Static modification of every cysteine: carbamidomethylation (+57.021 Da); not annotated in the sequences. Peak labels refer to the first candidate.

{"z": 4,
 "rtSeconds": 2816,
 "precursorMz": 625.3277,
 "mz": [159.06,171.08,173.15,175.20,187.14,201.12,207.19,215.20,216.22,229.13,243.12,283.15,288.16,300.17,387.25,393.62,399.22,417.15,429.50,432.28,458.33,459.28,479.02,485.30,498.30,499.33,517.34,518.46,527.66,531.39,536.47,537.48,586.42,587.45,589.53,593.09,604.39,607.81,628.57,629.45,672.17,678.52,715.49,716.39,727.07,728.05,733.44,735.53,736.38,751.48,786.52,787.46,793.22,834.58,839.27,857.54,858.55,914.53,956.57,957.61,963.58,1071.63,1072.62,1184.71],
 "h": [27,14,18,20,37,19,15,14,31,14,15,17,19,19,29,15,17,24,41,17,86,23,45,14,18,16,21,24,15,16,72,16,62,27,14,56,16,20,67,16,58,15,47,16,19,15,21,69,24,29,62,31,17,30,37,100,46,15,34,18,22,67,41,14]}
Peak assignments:
- b3++, 159.06
- y1, 175.20
- b2, 216.22
- b3-NH3, 300.17
- y8++, 429.50
- y4, 458.33
- y4 M+1, 459.28
- y9++, 479.02
- b5, 517.34
- y10++, 536.47
- y5, 586.42
- y5 M+1, 587.45
- y11++, 593.09
- b6, 604.39
- y12++, 628.57
- y13++, 672.17
- y6, 715.49
- y6 M+1, 716.39
- y14-H2O++, 727.07
- b7-H2O, 733.44
- b7, 751.48
- y7, 786.52
- y7 M+1, 787.46
- y15++, 793.22
- y8, 857.54
- y8 M+1, 858.55
- b8, 914.53
- y9, 956.57
- y9 M+1, 957.61
- y10, 1071.63
- y10 M+1, 1072.62
- y11, 1184.71
Proposed peptide: SKTVTSFYNQSAIDVAAEKPSVR
Estimated confidence: firm, 99%
Molecular formula: C109H176N30O37 | Calculated mass: 2497.2813 Da | Precursor error: +0.2 ppm | Explained intensity: 65% | Cleavages seen: 17 of 22 | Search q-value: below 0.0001 | Protein: Branched-chain alpha-ketoacid dehydrogenase kinase (Bckdk, O55028) | Protein positions: 47-69 | Precursor neutral mass: 2497.282 Da | Residues whose order the peaks leave open: S1-K2, V4-T5, N9-Q10, P20-V22

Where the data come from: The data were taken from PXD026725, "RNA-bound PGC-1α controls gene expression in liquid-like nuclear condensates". The biological source of the sample is Mus musculus. Protein cleavage by trypsin. The fragment scans are low resolution (about ±0.5 m/z).